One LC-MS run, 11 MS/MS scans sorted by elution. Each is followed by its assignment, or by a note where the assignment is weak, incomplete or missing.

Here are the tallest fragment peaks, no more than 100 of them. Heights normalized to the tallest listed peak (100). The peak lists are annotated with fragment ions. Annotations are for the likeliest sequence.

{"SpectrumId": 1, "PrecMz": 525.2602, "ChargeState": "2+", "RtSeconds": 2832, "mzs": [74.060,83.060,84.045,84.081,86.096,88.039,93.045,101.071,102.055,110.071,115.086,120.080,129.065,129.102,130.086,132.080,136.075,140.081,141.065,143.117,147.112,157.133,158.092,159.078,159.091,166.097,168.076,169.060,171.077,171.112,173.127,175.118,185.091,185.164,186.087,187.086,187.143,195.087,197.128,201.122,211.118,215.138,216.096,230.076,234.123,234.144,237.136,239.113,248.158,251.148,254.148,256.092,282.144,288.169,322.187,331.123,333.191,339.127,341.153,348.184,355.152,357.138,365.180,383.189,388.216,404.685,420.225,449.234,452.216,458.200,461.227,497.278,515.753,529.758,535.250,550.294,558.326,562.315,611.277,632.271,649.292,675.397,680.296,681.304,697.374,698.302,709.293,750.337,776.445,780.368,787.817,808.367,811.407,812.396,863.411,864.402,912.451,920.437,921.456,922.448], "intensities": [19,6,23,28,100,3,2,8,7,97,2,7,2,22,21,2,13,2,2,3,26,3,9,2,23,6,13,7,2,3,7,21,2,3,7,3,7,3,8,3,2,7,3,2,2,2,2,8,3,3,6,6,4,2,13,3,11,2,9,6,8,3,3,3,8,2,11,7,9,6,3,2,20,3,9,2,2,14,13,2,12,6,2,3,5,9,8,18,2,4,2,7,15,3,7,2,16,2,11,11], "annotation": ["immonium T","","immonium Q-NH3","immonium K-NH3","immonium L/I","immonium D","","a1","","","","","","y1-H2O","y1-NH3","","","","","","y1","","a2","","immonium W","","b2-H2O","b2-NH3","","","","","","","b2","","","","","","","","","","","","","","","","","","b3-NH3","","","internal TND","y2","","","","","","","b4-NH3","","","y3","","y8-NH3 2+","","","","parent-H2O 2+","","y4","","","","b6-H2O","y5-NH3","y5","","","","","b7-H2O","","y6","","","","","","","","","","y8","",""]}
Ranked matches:
#1 QGLTNDSWK isolated at M+1 - 0.99
Chemical formula: C45H69N13O16
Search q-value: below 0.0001

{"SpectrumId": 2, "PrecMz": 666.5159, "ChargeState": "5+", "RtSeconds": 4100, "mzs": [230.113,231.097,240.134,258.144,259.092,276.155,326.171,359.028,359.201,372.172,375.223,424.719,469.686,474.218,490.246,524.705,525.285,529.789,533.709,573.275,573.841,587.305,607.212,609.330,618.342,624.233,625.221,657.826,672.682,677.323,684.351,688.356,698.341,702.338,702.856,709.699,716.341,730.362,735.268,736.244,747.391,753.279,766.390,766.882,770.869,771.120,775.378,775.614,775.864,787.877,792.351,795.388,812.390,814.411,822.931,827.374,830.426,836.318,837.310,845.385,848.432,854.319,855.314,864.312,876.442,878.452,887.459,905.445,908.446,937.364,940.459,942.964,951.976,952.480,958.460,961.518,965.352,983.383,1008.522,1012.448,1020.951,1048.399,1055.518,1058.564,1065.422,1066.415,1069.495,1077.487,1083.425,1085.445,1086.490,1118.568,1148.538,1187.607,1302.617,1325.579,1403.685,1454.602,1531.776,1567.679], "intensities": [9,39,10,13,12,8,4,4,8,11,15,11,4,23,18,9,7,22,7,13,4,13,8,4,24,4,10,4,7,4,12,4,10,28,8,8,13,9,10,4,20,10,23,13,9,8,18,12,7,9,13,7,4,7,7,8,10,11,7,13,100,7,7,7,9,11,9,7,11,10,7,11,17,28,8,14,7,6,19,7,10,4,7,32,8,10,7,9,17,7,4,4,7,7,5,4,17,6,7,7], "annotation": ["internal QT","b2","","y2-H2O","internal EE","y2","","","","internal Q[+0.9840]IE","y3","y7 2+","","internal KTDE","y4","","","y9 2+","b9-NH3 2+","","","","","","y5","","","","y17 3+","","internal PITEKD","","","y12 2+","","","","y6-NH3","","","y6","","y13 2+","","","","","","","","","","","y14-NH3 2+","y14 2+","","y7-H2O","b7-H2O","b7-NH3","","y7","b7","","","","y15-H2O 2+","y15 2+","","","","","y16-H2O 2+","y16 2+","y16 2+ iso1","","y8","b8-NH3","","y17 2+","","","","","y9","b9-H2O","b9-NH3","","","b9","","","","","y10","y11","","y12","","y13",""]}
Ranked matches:
#1 TEENNHEQTTQ[+0.9840]IEEIKTDEPITEKDVEK - 0.45
#2 TEENNHEQTTQIEEIKTDEPITEKDVEK isolated at M+1 - 0.40
#3 none of these - 0.15

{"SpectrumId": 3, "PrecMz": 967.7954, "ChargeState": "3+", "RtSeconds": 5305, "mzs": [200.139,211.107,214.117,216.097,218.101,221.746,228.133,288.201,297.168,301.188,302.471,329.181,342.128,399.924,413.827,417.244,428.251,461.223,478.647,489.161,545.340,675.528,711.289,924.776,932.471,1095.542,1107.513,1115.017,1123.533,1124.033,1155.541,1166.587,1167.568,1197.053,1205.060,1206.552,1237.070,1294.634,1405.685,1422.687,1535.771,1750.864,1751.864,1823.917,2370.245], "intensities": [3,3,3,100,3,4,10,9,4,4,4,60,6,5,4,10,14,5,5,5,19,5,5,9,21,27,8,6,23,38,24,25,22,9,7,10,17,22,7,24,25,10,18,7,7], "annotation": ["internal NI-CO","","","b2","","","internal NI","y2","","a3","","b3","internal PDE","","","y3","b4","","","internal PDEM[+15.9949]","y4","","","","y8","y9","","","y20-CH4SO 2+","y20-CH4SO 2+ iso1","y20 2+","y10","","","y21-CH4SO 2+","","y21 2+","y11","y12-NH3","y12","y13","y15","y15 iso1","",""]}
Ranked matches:
#1 TNIVYPDEM[+15.9949]ASQLQQAYNASDKEIR isolated at M+1 - 0.98
Chemical formula: C123H194N34O45S
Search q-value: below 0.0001

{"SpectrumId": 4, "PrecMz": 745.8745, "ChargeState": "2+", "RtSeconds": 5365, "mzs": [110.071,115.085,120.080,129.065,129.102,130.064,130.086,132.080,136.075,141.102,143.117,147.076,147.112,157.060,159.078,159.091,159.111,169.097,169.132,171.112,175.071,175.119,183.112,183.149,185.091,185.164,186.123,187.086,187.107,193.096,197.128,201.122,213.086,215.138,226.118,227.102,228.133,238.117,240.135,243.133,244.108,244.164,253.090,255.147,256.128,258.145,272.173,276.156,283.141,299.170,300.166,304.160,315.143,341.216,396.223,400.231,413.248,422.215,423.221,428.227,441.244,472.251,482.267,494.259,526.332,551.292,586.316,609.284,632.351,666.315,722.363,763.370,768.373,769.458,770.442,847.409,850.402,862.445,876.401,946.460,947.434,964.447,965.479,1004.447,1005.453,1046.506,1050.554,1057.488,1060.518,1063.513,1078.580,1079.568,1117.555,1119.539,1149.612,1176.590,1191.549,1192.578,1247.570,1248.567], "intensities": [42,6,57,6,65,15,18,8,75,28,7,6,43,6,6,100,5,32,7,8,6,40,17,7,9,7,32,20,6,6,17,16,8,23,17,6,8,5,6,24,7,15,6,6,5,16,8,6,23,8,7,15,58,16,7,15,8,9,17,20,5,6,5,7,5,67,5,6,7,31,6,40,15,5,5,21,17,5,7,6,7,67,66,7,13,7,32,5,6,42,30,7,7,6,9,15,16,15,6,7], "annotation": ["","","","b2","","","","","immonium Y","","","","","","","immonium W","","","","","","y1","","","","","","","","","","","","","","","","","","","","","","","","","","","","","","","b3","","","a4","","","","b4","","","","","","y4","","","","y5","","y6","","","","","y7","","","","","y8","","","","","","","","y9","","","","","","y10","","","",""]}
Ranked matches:
#1 AGWLVNSPN[+0.9840]NYVR - 0.98
Chemical formula: C67H99N19O20
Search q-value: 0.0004

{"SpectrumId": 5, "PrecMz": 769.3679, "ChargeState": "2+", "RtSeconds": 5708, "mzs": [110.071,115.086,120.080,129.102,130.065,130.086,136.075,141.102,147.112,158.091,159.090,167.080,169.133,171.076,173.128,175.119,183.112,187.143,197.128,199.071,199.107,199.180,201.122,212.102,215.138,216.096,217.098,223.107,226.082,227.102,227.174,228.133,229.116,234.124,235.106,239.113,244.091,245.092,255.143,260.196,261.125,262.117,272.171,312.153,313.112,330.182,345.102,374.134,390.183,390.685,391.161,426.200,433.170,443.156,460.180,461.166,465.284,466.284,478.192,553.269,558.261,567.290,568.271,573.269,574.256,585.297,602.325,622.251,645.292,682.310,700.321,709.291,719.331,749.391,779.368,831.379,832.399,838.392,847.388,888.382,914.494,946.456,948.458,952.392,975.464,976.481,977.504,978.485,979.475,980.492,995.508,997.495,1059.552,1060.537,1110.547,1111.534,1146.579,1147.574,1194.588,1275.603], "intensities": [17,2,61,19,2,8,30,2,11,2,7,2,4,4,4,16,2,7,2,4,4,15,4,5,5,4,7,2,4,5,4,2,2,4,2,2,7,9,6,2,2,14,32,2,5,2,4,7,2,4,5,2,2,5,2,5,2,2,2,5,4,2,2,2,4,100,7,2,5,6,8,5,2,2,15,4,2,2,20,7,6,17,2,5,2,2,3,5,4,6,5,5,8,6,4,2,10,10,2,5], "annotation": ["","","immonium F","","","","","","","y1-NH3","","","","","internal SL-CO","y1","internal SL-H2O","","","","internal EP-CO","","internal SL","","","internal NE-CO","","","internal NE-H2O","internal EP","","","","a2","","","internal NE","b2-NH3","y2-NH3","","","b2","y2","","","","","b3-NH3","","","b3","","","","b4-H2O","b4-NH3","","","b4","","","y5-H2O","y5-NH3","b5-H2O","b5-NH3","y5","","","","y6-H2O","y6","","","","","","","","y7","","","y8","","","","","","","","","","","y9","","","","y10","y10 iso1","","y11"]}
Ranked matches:
#1 FNESLVFDPSEPR isolated at M+1 - 0.99
Chemical formula: C69H101N17O23
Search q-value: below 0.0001

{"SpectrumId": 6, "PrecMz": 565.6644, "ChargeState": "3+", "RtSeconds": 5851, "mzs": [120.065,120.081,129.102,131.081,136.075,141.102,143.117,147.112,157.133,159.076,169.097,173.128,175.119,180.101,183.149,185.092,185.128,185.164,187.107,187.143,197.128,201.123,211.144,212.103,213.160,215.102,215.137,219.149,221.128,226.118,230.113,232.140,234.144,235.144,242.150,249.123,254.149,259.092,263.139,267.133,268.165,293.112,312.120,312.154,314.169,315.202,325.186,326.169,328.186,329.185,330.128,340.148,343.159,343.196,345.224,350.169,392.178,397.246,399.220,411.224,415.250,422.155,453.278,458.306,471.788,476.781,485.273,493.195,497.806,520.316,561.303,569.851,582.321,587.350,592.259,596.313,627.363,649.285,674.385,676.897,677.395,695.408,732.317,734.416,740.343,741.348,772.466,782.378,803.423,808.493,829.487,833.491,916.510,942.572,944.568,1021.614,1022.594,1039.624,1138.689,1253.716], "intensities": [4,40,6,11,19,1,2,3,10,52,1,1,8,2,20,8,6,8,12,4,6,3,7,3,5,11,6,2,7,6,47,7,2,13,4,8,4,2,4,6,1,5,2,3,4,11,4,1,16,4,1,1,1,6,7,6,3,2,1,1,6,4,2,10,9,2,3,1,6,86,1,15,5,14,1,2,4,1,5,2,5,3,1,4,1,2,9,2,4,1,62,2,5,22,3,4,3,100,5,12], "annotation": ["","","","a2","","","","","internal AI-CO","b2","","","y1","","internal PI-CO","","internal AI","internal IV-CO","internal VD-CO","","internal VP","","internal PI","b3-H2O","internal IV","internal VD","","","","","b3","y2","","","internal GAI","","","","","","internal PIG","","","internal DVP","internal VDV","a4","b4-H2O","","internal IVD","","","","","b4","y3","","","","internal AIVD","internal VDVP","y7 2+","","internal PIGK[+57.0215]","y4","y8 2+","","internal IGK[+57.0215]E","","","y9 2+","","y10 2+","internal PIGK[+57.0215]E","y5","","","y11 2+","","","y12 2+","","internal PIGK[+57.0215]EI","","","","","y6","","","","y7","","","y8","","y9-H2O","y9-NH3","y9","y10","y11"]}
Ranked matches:
#1 TGAIVDVPIGK[+57.0215]EILGR - 0.90
Chemical formula: C75H131N21O23
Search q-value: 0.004

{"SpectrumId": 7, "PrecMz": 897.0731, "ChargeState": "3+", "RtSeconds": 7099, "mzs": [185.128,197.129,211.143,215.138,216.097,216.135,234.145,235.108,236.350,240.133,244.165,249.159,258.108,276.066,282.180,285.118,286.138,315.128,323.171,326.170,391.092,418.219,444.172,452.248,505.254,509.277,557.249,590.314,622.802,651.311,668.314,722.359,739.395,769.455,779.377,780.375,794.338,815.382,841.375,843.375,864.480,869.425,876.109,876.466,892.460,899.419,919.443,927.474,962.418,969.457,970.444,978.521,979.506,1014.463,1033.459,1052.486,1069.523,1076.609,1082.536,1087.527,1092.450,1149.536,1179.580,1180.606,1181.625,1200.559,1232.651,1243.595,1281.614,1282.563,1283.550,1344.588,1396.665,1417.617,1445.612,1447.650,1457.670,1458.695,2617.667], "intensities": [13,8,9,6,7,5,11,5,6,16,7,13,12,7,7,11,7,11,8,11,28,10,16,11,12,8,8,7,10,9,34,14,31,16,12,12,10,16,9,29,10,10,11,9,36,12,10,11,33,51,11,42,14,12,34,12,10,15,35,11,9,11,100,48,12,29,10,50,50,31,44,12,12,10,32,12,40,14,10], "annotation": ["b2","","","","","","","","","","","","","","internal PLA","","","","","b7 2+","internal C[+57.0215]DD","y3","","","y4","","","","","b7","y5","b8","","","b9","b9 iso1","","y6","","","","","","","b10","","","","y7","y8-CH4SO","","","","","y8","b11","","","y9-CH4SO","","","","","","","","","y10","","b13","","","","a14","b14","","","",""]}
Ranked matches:
#1 AIQSHGGAGLC[+57.0215]DDYPLAM[+15.9949]FYSWGR isolated at M+1 - 0.99
Chemical formula: C119H170N32O36S2
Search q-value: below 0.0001

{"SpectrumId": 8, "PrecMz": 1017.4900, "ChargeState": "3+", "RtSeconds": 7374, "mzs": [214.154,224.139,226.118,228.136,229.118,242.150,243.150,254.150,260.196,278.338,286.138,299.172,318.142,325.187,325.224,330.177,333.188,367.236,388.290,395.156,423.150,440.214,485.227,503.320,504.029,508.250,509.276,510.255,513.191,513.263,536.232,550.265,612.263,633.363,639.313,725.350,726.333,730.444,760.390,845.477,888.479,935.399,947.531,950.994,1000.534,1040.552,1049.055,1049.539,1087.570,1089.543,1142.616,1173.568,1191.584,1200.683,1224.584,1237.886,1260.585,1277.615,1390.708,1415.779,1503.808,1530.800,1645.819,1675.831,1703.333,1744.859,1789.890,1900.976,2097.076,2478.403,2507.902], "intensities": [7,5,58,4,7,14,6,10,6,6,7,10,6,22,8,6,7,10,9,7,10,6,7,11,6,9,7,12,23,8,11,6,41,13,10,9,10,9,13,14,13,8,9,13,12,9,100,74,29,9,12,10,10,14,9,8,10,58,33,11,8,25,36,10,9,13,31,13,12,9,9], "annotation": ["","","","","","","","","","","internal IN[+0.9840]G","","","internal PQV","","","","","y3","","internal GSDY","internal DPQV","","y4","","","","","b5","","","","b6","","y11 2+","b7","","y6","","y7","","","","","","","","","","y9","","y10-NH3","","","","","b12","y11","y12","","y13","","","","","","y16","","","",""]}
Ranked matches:
#1 DGDPQVIGSDYIN[+0.9840]GNLISTEDDNLDLKK isolated at M+1 - 0.45
#2 DGDPQVIGSDYINGN[+0.9840]LISTEDDNLDLKK isolated at M+1 - 0.45

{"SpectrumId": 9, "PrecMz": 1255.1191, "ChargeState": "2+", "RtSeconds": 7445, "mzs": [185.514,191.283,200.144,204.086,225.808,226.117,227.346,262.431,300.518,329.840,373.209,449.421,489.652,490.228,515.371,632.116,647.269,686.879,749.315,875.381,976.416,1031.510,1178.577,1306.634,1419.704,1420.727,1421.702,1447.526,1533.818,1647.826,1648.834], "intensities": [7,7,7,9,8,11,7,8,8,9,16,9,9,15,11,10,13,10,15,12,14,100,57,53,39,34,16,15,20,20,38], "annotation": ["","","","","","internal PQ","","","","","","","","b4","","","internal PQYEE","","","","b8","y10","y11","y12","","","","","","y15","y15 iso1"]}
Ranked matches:
#1 TPQYEEIDLLQFPEATQTTGAR isolated at M+1 - 0.90
Chemical formula: C110H170N28O39
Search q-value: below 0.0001

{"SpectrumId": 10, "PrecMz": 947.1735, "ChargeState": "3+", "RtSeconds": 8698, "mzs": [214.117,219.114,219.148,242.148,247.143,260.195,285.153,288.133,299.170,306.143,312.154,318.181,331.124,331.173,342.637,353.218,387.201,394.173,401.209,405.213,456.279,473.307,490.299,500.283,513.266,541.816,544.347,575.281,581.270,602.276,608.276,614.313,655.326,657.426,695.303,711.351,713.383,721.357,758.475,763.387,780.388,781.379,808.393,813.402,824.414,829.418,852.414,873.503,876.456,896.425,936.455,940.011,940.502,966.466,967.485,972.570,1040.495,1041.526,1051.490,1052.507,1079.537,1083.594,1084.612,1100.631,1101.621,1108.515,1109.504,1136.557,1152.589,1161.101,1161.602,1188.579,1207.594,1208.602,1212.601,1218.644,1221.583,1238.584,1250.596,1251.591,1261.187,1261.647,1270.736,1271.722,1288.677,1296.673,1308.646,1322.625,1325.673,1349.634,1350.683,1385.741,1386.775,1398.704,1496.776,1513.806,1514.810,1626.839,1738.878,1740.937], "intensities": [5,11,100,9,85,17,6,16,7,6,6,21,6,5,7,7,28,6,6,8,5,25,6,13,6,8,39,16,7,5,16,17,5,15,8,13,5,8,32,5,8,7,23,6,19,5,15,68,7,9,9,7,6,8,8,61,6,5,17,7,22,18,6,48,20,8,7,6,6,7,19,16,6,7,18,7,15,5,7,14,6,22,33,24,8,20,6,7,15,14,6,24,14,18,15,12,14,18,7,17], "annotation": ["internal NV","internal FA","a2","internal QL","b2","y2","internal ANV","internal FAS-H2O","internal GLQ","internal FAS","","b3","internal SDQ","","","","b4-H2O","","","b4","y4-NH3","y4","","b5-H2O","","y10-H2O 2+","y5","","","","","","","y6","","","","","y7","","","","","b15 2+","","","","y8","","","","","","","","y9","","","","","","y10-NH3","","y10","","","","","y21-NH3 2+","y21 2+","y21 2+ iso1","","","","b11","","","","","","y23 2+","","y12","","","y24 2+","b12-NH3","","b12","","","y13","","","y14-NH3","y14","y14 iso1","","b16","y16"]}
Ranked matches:
#1 VFASISDQLHNIQDGLQVDTLANVLK isolated at M+1 - 0.99
Chemical formula: C125H204N34O41
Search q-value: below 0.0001

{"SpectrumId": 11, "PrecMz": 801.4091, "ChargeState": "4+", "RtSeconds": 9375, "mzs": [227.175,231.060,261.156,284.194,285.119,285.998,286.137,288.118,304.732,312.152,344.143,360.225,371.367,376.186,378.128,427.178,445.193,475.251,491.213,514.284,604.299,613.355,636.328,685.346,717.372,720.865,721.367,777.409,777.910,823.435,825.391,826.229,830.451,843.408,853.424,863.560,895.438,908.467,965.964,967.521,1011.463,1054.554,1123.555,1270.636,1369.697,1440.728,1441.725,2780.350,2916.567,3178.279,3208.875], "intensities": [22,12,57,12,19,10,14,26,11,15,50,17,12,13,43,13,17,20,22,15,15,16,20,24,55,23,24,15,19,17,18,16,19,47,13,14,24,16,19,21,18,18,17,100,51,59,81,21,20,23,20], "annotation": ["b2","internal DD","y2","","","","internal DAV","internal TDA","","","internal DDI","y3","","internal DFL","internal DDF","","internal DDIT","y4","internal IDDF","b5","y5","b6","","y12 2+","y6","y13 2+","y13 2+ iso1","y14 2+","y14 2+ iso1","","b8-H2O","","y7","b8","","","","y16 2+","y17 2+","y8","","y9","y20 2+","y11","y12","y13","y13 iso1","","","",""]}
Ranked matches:
#1 LLTDAVDDITTIDDFLAVSESHILEDVNK isolated at M+1 - 0.99
Chemical formula: C140H225N33O52
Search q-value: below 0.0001

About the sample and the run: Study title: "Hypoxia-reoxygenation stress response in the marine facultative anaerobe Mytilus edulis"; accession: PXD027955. The sample derives from Mytilus edulis. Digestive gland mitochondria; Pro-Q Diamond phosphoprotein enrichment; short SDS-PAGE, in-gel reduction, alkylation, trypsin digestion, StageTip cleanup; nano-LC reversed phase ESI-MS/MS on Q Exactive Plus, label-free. The peptides come from proteins digested with trypsin.